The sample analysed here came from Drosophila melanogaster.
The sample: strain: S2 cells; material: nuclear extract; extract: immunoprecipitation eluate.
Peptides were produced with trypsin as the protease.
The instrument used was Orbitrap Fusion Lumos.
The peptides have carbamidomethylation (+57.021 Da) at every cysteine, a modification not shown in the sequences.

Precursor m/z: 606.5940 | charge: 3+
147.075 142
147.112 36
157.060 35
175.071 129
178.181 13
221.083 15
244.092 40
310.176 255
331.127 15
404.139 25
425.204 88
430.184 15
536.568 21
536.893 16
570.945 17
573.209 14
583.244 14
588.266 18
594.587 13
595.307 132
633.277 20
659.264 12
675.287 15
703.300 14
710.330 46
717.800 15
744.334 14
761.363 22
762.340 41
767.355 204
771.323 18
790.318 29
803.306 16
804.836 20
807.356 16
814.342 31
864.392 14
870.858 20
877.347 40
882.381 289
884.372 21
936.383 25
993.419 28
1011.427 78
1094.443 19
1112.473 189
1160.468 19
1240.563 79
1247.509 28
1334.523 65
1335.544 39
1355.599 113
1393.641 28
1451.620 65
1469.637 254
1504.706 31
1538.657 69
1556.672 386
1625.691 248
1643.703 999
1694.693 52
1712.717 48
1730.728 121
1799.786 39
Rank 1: SSSSNDKTEN(deam)GDGIDYK
Estimated probability: 99%
Monoisotopic mass: 1816.7599 Da; Bonds covered: 15 of 16; Stretches of unproven order: G13-I14
Identified fragments: 147.075 (a2+) | 147.112 (y1+) | 157.060 (b2-H2O+) | 175.071 (b2+) | 244.092 (b3-H2O+) | 310.176 (y2+) | 331.127 (b4-H2O+) | 404.139 (internal SSND) | 425.204 (y3+) | 595.307 (y5+) | 710.330 (y6+) | 767.355 (y7+) | 790.318 (b8-NH3+) | 807.356 (b8+) | 882.381 (y8+) | 936.383 (b9+) | 993.419 (y9-H2O+) | 1011.427 (y9+) | 1112.473 (y10+) | 1240.563 (y11+) | 1355.599 (y12+) | 1451.620 (y13-H2O+) | 1469.637 (y13+) | 1538.657 (y14-H2O+) | 1556.672 (y14+) | 1625.691 (y15-H2O+) | 1643.703 (y15+) | 1712.717 (y16-H2O+) | 1730.728 (y16+)